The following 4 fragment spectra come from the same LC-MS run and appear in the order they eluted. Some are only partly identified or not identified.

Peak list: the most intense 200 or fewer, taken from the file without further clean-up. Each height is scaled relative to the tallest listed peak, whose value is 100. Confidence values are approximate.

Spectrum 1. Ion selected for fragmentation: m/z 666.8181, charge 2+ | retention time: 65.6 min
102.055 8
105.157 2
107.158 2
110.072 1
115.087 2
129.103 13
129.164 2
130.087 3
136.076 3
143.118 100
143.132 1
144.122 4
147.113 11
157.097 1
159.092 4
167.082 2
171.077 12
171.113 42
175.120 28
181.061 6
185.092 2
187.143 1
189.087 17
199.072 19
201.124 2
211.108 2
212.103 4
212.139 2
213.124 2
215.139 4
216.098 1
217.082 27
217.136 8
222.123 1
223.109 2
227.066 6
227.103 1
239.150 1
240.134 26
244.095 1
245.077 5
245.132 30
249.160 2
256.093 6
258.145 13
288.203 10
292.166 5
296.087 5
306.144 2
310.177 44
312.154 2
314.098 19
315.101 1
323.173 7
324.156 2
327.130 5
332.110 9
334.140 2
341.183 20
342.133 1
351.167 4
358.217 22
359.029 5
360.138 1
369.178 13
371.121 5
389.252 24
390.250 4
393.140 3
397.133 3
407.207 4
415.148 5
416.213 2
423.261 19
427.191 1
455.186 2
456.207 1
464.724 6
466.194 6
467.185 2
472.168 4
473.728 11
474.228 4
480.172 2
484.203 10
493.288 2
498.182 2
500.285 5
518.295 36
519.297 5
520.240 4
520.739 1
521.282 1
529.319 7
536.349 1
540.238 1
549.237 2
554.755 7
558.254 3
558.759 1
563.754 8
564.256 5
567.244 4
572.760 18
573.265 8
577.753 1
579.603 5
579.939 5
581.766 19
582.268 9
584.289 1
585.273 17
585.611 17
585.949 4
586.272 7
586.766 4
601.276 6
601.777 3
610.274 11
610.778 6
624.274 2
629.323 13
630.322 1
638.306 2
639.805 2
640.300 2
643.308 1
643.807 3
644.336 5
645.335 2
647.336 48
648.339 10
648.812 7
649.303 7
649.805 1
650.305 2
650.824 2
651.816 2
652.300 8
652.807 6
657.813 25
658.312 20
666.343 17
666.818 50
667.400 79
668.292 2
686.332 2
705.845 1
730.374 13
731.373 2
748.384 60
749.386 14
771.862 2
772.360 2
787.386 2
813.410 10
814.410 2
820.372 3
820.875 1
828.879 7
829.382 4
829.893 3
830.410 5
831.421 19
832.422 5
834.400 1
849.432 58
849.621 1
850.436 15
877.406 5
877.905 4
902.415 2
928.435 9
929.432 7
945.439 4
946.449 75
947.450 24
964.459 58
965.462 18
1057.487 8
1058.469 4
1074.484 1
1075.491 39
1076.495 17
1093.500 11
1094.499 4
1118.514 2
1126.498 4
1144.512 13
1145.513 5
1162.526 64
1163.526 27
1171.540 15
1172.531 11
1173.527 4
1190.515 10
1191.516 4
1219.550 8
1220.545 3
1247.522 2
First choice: GLSED[Dehydrated]TTEETLR [0.75]; or GLSE[Dehydrated]DTTEETLR [0.10]
Same sequence; the site is what is uncertain.
Peak identities, assuming the first:
- 175.120: y(1)
- 288.203: y(2)
- 389.252: y(3)
- 518.295: y(4)
- 647.336: y(5)
- 748.384: y(6)
- 849.432: y(7)
- 946.449: y(8)
- 473.728: y(8)++
- 1075.491: y(9)
- 1162.526: y(10)
- 581.766: y(10)++
- 638.306: y(11)++
- 171.113: b(2)
- 258.145: b(3)
- 484.203: b(5)
- 500.285: y(4)-H2O
- 629.323: y(5)-H2O
- 730.374: y(6)-H2O
- 831.421: y(7)-H2O
- 416.213: y(7)-H2O++
- 928.435: y(8)-H2O
- 464.724: y(8)-H2O++
- 1057.487: y(9)-H2O
- 1058.469: y(9)-NH3
- 1144.512: y(10)-H2O
- 572.760: y(10)-H2O++
- 240.134: b(3)-H2O
- 369.178: b(4)-H2O
- 466.194: b(5)-H2O
- 567.244: b(6)-H2O
- 143.118: a(2)
- 456.207: a(5)
- 657.813: parent-H2O++
- 666.818: parent++
- 171.077: internal D[Dehydrated]T-CO
- 181.061: internal D[Dehydrated]T-H2O
- 187.143: internal TL-CO
- 189.087: internal SE-CO
- 199.072: internal D[Dehydrated]T
- 201.124: internal LS
- 215.139: internal TL
- 217.082: internal SE
- 227.066: internal ED[Dehydrated]
- 296.087: internal SED[Dehydrated]-H2O
- 314.098: internal SED[Dehydrated]
- 342.133: internal TEE-H2O
- 360.138: internal TEE
- 415.148: internal SED[Dehydrated]T
- 102.055: imm E
- 144.122: a(2) isotope
- 315.101: internal SED[Dehydrated] isotope
- 474.228: y(8)++ isotope
- 519.297: y(4) isotope
- 573.265: y(10)-H2O++ isotope
- 582.268: y(10)++ isotope
- 630.322: y(5)-H2O isotope
- 648.339: y(5) isotope
- 658.312: parent-H2O++ isotope
- 731.373: y(6)-H2O isotope
- 749.386: y(6) isotope
- 832.422: y(7)-H2O isotope
- 850.436: y(7) isotope
- 929.432: y(8)-H2O isotope
- 947.450: y(8) isotope
- 1076.495: y(9) isotope
- 1145.513: y(10)-H2O isotope
- 1163.526: y(10) isotope

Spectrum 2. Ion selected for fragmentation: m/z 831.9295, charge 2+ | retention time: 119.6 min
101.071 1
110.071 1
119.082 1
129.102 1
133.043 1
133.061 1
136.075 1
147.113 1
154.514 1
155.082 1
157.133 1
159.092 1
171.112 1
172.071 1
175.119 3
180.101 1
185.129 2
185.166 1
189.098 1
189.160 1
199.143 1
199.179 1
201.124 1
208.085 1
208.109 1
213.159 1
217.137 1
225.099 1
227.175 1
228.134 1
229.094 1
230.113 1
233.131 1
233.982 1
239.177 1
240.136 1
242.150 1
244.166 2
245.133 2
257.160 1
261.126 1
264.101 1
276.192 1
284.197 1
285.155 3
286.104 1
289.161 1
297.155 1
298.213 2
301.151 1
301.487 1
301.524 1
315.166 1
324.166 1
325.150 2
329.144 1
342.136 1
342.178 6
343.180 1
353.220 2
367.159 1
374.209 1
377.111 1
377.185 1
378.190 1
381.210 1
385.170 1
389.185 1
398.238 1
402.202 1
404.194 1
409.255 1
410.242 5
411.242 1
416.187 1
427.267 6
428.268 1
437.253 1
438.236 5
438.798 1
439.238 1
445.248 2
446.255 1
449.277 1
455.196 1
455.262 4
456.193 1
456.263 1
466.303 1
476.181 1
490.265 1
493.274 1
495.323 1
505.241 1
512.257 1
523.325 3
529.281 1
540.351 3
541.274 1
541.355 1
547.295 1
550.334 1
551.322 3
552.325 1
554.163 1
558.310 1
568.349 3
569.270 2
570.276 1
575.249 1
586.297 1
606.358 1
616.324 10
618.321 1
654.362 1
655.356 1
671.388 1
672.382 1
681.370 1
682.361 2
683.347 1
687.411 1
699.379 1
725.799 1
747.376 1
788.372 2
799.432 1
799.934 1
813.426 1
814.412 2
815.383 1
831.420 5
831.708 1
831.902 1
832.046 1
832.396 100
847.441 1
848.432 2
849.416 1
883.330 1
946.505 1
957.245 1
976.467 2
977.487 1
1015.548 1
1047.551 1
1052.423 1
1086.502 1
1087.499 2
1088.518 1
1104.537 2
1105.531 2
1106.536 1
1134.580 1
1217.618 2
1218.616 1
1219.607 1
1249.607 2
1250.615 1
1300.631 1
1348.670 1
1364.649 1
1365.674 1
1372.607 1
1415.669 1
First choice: LSGGVDSTVC[Carbamidomethyl]TALLNR [0.90]
Modifications: carbamidomethylation on C10
Precursor error: +2.3 ppm
Matched intensity: 4%
Peak identities:
- 175.119: y(1)
- 289.161: y(2)
- 687.411: y(6)
- 847.441: y(7)
- 946.505: y(8)
- 1047.551: y(9)
- 1134.580: y(10)
- 1249.607: y(11)
- 1348.670: y(12)
- 201.124: b(2)
- 315.166: b(4)
- 240.136: b(3)-H2O
- 297.155: b(4)-H2O
- 133.043: imm C(cam)
- 1250.615: y(11) isotope

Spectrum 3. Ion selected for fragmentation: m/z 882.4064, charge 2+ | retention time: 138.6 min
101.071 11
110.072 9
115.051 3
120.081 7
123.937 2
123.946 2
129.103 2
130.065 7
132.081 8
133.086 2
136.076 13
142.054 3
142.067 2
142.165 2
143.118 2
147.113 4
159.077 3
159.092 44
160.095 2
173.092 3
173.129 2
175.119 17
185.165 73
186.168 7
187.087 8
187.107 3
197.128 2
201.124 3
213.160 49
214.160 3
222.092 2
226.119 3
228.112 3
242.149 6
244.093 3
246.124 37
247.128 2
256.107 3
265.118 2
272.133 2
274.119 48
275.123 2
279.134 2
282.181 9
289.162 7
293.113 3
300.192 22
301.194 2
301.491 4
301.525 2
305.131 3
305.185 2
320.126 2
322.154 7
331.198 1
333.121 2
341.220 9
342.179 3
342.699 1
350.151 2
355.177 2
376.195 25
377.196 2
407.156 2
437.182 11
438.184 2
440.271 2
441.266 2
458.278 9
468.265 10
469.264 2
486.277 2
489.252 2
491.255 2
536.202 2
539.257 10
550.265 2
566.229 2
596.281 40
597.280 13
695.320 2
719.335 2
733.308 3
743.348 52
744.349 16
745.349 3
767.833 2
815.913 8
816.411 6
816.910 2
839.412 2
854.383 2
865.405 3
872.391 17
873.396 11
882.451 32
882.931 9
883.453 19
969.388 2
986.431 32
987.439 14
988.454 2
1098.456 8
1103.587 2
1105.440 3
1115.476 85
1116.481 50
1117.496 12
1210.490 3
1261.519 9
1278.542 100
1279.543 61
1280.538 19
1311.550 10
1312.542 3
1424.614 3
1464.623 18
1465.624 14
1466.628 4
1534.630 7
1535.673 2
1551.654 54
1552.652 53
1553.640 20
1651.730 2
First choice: no reliable match

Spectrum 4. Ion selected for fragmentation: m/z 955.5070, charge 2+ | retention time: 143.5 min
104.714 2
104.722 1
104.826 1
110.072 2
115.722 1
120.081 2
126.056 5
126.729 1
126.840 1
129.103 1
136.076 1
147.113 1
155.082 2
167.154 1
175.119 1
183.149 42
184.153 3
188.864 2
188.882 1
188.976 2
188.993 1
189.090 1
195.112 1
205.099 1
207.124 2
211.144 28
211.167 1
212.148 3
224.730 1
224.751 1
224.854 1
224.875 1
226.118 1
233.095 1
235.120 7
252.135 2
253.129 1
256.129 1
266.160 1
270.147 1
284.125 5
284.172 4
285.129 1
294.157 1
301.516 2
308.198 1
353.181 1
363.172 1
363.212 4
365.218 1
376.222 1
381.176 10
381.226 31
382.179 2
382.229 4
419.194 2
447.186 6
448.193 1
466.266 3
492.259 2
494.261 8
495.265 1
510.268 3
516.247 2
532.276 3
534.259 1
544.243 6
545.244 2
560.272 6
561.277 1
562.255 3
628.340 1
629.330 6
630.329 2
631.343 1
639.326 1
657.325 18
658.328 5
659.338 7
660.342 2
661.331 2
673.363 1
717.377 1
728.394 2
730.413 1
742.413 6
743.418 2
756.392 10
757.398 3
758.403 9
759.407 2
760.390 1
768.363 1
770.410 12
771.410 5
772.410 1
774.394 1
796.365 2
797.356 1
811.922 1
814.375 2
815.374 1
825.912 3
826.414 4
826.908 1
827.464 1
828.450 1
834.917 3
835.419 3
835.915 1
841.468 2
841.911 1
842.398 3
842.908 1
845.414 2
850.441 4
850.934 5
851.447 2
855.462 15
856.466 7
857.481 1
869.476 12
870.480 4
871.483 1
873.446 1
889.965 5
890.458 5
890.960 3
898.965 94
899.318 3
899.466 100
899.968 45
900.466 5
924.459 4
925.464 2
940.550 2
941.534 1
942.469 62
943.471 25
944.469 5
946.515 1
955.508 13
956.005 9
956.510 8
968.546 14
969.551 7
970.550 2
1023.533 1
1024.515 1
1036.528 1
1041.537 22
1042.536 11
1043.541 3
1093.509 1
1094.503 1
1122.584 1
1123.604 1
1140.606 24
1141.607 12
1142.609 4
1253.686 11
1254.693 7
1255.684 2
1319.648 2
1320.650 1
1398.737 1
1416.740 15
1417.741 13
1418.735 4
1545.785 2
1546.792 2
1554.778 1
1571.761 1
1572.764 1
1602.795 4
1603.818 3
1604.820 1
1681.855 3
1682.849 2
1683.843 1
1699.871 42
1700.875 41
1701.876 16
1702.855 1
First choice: LPPGEYIVVPSTFEPHK [0.99]
Modifications: none
Precursor error: +0.5 ppm
Matched intensity: 83%
Peak identities:
- 147.113: y(1)
- 284.172: y(2)
- 381.226: y(3)
- 510.268: y(4)
- 845.414: y(7)
- 942.469: y(8)
- 1041.537: y(9)
- 1140.606: y(10)
- 1545.785: y(13)
- 1699.871: y(15)
- 850.441: y(15)++
- 898.965: y(16)++
- 211.144: b(2)
- 308.198: b(3)
- 365.218: b(4)
- 494.261: b(5)
- 657.325: b(6)
- 770.410: b(7)
- 869.476: b(8)
- 968.546: b(9)
- 1253.686: b(12)
- 129.103: y(1)-H2O
- 266.160: y(2)-H2O
- 363.212: y(3)-H2O
- 492.259: y(4)-H2O
- 924.459: y(8)-H2O
- 1023.533: y(9)-H2O
- 1024.515: y(9)-NH3
- 1398.737: y(12)-H2O
- 1681.855: y(15)-H2O
- 889.965: y(16)-H2O++
- 873.446: b(16)-H2O++
- 183.149: a(2)
- 466.266: a(5)
- 629.330: a(6)
- 742.413: a(7)
- 940.550: a(9)
- 955.508: parent++
- 155.082: internal PG
- 195.112: internal PP
- 207.124: internal PH-CO
- 235.120: internal PH
- 252.135: internal PPG
- 284.125: internal PGE
- 376.222: internal YIV
- 381.176: internal PPGE
- 447.186: internal PGEY
- 544.243: internal PPGEY
- 560.272: internal PGEYI
- 562.255: internal PSTFE
- 659.338: internal PGEYIV
- 110.072: imm H
- 120.081: imm F
- 136.076: imm Y
- 184.153: a(2) isotope
- 212.148: b(2) isotope
- 285.129: internal PGE isotope
- 382.179: internal PPGE isotope
- 382.229: y(3) isotope
- 448.193: internal PGEY isotope
- 495.265: b(5) isotope
- 545.244: internal PPGEY isotope
- 561.277: internal PGEYI isotope
- 630.329: a(6) isotope
- 658.328: b(6) isotope
- 660.342: internal PGEYIV isotope
- 743.418: a(7) isotope
- 771.410: b(7) isotope
- 772.410: b(7) 2nd isotope
- 870.480: b(8) isotope
- 871.483: b(8) 2nd isotope
- 899.466: y(16)++ isotope
- 899.968: y(16)++ 2nd isotope
- 900.466: y(16)++ 3rd isotope
- 925.464: y(8)-H2O isotope
- 943.471: y(8) isotope
- 944.469: y(8) 2nd isotope
- 956.005: parent++ isotope
- 956.510: parent++ 2nd isotope
- 969.551: b(9) isotope
- 970.550: b(9) 2nd isotope
- 1042.536: y(9) isotope
- 1043.541: y(9) 2nd isotope
- 1141.607: y(10) isotope
- 1142.609: y(10) 2nd isotope
- 1254.693: b(12) isotope
- 1546.792: y(13) isotope
- 1682.849: y(15)-H2O isotope
- 1683.843: y(15)-H2O 2nd isotope
- 1700.875: y(15) isotope
- 1701.876: y(15) 2nd isotope

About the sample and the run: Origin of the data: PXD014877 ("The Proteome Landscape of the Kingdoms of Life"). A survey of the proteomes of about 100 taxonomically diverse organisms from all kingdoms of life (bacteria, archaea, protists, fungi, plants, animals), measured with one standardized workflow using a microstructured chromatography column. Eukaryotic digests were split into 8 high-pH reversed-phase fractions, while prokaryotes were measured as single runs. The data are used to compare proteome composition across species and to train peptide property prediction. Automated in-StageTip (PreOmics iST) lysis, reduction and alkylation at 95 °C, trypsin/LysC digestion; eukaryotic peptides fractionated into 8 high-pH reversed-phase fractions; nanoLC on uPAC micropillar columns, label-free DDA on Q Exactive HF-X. Conditions of this sample: organism: Gallus gallus; fraction: high-pH fraction 7. Proteins were digested with trypsin. The spectra were recorded with HCD fragmentation.